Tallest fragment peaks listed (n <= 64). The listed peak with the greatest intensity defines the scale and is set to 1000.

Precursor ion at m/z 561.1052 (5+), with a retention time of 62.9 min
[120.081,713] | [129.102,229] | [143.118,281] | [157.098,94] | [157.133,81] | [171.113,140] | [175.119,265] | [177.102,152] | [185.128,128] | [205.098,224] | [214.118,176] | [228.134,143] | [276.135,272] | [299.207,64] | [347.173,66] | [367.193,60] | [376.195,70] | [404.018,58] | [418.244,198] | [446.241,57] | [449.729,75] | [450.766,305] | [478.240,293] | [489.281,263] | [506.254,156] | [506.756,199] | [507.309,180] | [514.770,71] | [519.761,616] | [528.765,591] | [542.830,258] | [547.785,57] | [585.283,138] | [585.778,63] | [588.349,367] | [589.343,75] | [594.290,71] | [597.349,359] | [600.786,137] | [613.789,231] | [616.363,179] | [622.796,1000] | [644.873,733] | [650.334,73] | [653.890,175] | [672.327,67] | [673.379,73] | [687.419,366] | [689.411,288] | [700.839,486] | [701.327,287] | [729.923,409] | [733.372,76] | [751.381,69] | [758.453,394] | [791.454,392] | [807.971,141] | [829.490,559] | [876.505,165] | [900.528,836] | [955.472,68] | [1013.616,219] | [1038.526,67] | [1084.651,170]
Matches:
1) HRLDAGTFGTMGVGLGFAIAAAVVAKDR (near certain)
Molecular formula: C124H201N37O35S
Monoisotopic mass: 2800.4807 Da
Matched intensity: 83%
From protein: 2-hydroxyacyl-CoA lyase 1 (HACL1, Q9UJ83)
Protein positions: 416-443
Neutral mass: 2800.490 Da
Order taken from the database: H1-G6, K26-D27
Explained peaks:
622.796,b12++
900.528,y9
644.873,y13++
120.081,Imm-F
519.761,b10-H2O++
528.765,b10++
829.490,y8
700.839,b14++
729.923,y15++
758.453,y7
588.349,y5
687.419,y6
450.766,y9++
478.240,b9++
143.118,internal-GL-CO
276.135,internal-GFA
175.119,y1
489.281,y4
542.830,y11++
613.789,b12-H2O++
129.102,internal-GV-CO
205.098,internal-FG
1013.616,y10
418.244,y3
507.309,y10++
616.363,y12++
214.118,internal-GVG
1084.651,y11
177.102,internal-FG-CO
228.134,internal-GLG
807.971,y17++
171.113,internal-GL
585.283,b11-H2O++
185.128,internal-AI
157.098,internal-GV
157.133,internal-AI-CO
733.372,b7-H2O
449.729,b8++
650.334,b6
594.290,b11++
376.195,b7++
751.381,b7
955.472,b9
1038.526,b10-H2O
672.327,b13++
299.207,internal-VAK
585.778,b11-NH3++
367.193,b7-H2O++

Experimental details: The sample originates from Homo sapiens. Proteolysis: trypsin. Note that fragmentation was by HCD.